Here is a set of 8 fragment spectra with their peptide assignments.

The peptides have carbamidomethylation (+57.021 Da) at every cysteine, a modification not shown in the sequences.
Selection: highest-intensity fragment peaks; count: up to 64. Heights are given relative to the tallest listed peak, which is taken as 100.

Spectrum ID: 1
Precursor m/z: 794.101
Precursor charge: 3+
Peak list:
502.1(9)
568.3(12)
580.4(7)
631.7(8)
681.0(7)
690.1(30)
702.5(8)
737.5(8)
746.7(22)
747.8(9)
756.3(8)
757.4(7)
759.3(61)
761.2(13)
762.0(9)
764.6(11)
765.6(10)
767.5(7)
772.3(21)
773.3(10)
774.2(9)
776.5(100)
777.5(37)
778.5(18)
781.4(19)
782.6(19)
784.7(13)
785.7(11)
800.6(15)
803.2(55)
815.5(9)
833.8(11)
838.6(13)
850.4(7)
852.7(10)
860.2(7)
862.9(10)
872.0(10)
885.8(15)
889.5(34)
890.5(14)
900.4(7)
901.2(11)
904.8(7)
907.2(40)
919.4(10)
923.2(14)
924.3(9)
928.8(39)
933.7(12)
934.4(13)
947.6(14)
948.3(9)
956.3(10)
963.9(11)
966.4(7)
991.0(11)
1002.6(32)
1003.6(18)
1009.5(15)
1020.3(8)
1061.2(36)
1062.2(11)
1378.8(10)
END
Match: GGNILINVGPTADGVIIPVFEER
Confidence in the match: 0.90
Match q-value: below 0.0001
Fragment annotation:
| m/z | ion |
|---|---|
| 580.4 | y4 |
| 776.5 | y6 |
| 889.5 | y7 |
| 1002.6 | y8 |
| 502.1 | y8 2+ |
| 772.3 | y14 2+ |
| 800.6 | y15 2+ |
| 850.4 | y16 2+ |
| 907.2 | y17 2+ |
| 963.9 | y18 2+ |
| 1020.3 | y19 2+ |
| 568.3 | b6 |
| 781.4 | b8 |
| 838.6 | b9 |
| 1378.8 | b15 |
| 690.1 | b15 2+ |
| 746.7 | b16 2+ |
| 803.2 | b17 2+ |
| 901.2 | b19 2+ |
| 764.6 | b8-NH3 |
| 681.0 | b15-H2O 2+ |
| 737.5 | b16-H2O 2+ |
| 777.5 | y6 iso1 |
| 890.5 | y7 iso1 |
| 1003.6 | y8 iso1 |

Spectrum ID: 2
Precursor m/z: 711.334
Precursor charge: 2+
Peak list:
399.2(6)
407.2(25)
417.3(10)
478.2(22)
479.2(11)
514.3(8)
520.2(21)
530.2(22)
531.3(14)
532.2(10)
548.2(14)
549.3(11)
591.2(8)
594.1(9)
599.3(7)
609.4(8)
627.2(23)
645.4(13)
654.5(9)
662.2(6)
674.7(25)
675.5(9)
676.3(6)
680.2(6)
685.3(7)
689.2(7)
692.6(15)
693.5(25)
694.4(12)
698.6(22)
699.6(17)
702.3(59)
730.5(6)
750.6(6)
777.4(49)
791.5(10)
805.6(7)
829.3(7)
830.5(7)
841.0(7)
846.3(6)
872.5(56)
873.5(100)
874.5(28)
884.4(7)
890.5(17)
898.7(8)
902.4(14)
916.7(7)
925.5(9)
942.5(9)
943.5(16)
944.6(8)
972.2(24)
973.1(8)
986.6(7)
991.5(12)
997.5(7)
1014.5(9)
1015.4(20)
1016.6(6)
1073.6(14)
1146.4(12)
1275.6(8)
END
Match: DADETIAWIMEK
Confidence in the match: 0.99
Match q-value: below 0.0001
Protein match: Spectrin alpha chain (CGI_10025721, K1R401)
Fragment annotation:
| m/z | ion |
|---|---|
| 407.2 | y3 |
| 520.2 | y4 |
| 777.4 | y6 |
| 890.5 | y7 |
| 991.5 | y8 |
| 532.2 | b5 |
| 645.4 | b6 |
| 902.4 | b8 |
| 1015.4 | b9 |
| 1146.4 | b10 |
| 1275.6 | b11 |
| 872.5 | y7-H2O |
| 873.5 | y7-NH3 |
| 514.3 | b5-H2O |
| 627.2 | b6-H2O |
| 884.4 | b8-H2O |
| 997.5 | b9-H2O |
| 702.3 | prec-H2O 2+ |
| 874.5 | y7-NH3 iso1 |

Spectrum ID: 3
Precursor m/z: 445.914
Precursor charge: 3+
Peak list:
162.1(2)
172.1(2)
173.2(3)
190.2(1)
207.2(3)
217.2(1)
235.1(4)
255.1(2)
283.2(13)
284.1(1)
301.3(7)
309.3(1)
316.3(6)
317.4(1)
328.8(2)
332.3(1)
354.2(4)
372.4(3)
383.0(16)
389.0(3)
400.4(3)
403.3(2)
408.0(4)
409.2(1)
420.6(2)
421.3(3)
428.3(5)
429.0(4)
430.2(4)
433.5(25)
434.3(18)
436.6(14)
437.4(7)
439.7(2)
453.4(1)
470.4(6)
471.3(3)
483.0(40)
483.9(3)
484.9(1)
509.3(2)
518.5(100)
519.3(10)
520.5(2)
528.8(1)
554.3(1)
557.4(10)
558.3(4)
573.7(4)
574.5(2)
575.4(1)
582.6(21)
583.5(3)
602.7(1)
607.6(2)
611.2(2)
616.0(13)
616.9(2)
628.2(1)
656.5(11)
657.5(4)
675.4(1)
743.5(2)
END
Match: DGQAVTGFATLKK
Confidence in the match: 0.99
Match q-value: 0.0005
Fragment annotation:
| m/z | ion |
|---|---|
| 383.0 | y7 2+ |
| 433.5 | y8 2+ |
| 483.0 | y9 2+ |
| 518.5 | y10 2+ |
| 582.6 | y11 2+ |
| 173.2 | b2 |
| 301.3 | b3 |
| 283.2 | b3-H2O |

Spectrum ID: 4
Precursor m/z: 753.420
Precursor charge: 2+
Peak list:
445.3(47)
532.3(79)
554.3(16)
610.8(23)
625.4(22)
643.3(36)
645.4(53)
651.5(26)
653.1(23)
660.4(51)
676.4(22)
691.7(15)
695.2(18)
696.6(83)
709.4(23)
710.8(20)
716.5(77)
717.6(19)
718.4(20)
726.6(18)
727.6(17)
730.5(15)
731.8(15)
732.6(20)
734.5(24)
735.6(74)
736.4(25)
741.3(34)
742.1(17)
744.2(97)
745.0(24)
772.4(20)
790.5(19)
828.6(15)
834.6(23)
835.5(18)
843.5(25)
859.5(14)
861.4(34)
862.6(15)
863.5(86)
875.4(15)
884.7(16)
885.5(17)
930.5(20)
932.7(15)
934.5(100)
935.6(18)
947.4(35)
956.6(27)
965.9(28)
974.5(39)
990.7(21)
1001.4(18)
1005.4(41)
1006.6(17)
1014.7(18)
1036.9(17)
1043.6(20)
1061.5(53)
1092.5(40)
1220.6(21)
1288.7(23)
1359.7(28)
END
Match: SVVQSAAFALSNLAK
Confidence in the match: 0.99
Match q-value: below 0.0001
Fragment annotation:
| m/z | ion |
|---|---|
| 445.3 | y4 |
| 532.3 | y5 |
| 645.4 | y6 |
| 716.5 | y7 |
| 863.5 | y8 |
| 934.5 | y9 |
| 1005.4 | y10 |
| 1092.5 | y11 |
| 1220.6 | y12 |
| 610.8 | y12 2+ |
| 660.4 | y13 2+ |
| 643.3 | b7 |
| 790.5 | b8 |
| 861.4 | b9 |
| 974.5 | b10 |
| 1061.5 | b11 |
| 1288.7 | b13 |
| 1359.7 | b14 |
| 554.3 | b6-H2O |
| 625.4 | b7-H2O |
| 772.4 | b8-H2O |
| 843.5 | b9-H2O |
| 956.6 | b10-H2O |
| 1043.6 | b11-H2O |
| 744.2 | prec-H2O 2+ |
| 717.6 | y7 iso1 |
| 862.6 | b9 iso1 |
| 935.6 | y9 iso1 |
| 1006.6 | y10 iso1 |

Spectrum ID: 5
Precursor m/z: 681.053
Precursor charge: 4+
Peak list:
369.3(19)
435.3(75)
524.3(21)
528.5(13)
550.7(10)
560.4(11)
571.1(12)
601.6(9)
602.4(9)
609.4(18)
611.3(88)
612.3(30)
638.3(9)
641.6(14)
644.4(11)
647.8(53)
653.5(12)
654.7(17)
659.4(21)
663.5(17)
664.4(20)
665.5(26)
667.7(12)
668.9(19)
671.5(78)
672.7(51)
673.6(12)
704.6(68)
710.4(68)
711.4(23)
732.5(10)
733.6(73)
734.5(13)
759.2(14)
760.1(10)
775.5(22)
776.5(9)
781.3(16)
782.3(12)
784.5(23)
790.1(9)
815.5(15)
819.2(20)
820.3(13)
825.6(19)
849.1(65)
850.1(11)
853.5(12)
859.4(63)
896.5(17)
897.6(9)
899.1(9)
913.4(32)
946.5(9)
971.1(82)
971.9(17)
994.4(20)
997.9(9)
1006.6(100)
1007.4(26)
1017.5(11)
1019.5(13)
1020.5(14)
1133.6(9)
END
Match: NHGFDINDFKDYTEEDAVSEFTK
Confidence in the match: 0.99
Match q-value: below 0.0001
Protein match: Reticulocalbin-3 (CGI_10006552, K1PV71)
Fragment annotation:
| m/z | ion |
|---|---|
| 524.3 | y4 |
| 611.3 | y5 |
| 710.4 | y6 |
| 781.3 | y7 |
| 896.5 | y8 |
| 1019.5 | y17 2+ |
| 1133.6 | y19 2+ |
| 571.1 | b5 |
| 435.3 | b11 3+ |
| 784.5 | b13 2+ |
| 849.1 | b14 2+ |
| 971.1 | b16 2+ |
| 647.8 | b16 3+ |
| 1006.6 | b17 2+ |
| 671.5 | b17 3+ |
| 704.6 | b18 3+ |
| 859.4 | b22 3+ |
| 733.6 | b19 3+ or b12 2+ |
| 913.4 | b8 or b15 2+ |
| 612.3 | y5 iso1 |
| 711.4 | y6 iso1 |
| 897.6 | y8 iso1 |

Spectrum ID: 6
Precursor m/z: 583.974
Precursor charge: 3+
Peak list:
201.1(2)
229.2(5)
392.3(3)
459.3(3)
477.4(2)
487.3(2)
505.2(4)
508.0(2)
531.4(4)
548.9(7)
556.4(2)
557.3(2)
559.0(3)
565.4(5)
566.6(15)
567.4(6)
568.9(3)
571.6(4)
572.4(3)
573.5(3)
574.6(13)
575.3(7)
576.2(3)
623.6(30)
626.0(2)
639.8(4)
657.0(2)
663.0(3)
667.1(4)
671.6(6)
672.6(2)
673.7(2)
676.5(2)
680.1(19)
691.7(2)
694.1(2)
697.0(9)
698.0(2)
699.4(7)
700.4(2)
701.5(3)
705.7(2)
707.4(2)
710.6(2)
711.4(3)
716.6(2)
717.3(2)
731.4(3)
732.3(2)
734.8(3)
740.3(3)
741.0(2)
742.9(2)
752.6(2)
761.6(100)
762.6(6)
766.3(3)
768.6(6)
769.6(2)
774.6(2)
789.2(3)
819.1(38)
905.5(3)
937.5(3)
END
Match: IDYILAWSTEGKPEK
Confidence in the match: 0.90
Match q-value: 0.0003
Fragment annotation:
| m/z | ion |
|---|---|
| 531.4 | y9 2+ |
| 566.6 | y10 2+ |
| 623.6 | y11 2+ |
| 680.1 | y12 2+ |
| 761.6 | y13 2+ |
| 819.1 | y14 2+ |
| 229.2 | b2 |
| 392.3 | b3 |
| 505.2 | b4 |
| 487.3 | b4-H2O |
| 201.1 | a2 |

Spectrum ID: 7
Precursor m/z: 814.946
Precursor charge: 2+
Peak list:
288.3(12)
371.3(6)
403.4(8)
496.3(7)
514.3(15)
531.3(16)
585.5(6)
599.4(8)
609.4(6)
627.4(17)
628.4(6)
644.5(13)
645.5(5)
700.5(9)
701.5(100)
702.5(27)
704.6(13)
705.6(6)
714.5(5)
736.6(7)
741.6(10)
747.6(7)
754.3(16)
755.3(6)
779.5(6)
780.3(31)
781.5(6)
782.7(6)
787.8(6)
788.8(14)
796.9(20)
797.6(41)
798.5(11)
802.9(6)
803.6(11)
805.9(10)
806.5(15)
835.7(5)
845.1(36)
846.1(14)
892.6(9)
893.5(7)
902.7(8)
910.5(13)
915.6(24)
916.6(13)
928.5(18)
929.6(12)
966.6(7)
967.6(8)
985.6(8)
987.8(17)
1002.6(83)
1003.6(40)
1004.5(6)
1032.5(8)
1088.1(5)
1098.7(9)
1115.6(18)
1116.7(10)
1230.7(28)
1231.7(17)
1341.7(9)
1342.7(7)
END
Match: LDGIDISTLGLQDLR
Confidence in the match: 0.99
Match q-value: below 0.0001
Fragment annotation:
| m/z | ion |
|---|---|
| 288.3 | y2 |
| 403.4 | y3 |
| 531.3 | y4 |
| 644.5 | y5 |
| 701.5 | y6 |
| 915.6 | y8 |
| 1002.6 | y9 |
| 1115.6 | y10 |
| 1230.7 | y11 |
| 514.3 | b5 |
| 627.4 | b6 |
| 714.5 | b7 |
| 928.5 | b9 |
| 985.6 | b10 |
| 1098.7 | b11 |
| 1341.7 | b13 |
| 496.3 | b5-H2O |
| 609.4 | b6-H2O |
| 910.5 | b9-H2O |
| 967.6 | b10-H2O |
| 371.3 | a4 |
| 599.4 | a6 |
| 805.9 | prec-H2O 2+ |
| 628.4 | b6 iso1 |
| 645.5 | y5 iso1 |
| 702.5 | y6 iso1 |
| 916.6 | y8 iso1 |
| 929.6 | b9 iso1 |
| 1003.6 | y9 iso1 |
| 1116.7 | y10 iso1 |
| 1231.7 | y11 iso1 |
| 1342.7 | b13 iso1 |

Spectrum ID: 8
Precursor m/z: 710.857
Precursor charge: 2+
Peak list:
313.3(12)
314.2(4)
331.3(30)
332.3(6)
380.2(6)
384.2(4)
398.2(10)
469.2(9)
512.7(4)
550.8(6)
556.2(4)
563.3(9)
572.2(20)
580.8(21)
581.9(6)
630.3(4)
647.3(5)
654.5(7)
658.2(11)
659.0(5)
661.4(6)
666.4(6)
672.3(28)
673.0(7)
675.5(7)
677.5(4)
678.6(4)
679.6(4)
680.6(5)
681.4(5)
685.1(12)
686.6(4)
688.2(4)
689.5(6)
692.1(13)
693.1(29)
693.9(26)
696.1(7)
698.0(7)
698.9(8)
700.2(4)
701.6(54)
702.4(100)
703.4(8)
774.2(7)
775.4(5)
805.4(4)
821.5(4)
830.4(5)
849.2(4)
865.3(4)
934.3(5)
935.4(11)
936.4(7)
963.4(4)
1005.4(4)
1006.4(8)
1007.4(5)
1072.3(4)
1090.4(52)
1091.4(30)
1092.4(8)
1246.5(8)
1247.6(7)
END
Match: LFHASFASNDRR
Confidence in the match: 0.99
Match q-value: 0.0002
Protein match: Enoyl-CoA hydratase, mitochondrial (A0A8W8ICD2)
Fragment annotation:
| m/z | ion |
|---|---|
| 331.3 | y2 |
| 647.3 | y5 |
| 865.3 | y7 |
| 580.8 | y10 2+ |
| 654.5 | y11 2+ |
| 398.2 | b3 |
| 469.2 | b4 |
| 556.2 | b5 |
| 703.4 | b6 |
| 774.2 | b7 |
| 1090.4 | b10 |
| 1246.5 | b11 |
| 313.3 | y2-H2O |
| 630.3 | y5-NH3 |
| 935.4 | y8-NH3 |
| 1005.4 | y9-H2O |
| 380.2 | b3-H2O |
| 701.6 | prec-H2O 2+ |
| 936.4 | y8-NH3 iso1 |
| 1091.4 | b10 iso1 |
| 1247.6 | b11 iso1 |

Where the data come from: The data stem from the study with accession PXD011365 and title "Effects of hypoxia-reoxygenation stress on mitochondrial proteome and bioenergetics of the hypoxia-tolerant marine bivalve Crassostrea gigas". This one is from Magallana gigas. The digestion used trypsin. Fragment tolerance: 0.5 m/z.